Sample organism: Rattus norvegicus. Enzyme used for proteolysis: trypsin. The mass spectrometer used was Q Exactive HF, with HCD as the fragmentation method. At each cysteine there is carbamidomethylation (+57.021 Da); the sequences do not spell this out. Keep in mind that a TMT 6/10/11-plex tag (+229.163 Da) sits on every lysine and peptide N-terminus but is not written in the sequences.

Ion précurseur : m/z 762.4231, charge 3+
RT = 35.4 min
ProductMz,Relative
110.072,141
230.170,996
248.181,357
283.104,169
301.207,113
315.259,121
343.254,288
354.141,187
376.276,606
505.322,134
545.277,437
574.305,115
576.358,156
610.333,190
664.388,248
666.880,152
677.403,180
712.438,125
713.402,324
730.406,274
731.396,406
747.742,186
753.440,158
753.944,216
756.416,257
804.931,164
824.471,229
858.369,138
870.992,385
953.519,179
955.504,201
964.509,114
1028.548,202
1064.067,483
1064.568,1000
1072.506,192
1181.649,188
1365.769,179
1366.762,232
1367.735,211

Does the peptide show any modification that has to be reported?
None to report.

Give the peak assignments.
230.170 whole tag, 376.276 y1, 545.277 b3, 731.396 b9(2+), 870.992 y11(2+), 756.416 parent-18(3+), 824.471 y5, 955.504 b13(2+), 610.333 b7(2+), 677.403 y4, 953.519 y6, 804.931 b10(2+), 576.358 y3, 666.880 b8(2+), 505.322 y2, 712.438 y8(2+), 301.207 b1

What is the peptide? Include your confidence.
AEDTSEKLEFTAEK
Certainty: confident

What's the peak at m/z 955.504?
The ion at m/z 955.504 is b13(2+), corresponding to the first 13 residues (AEDTSEKLEFTAE), charge 2+.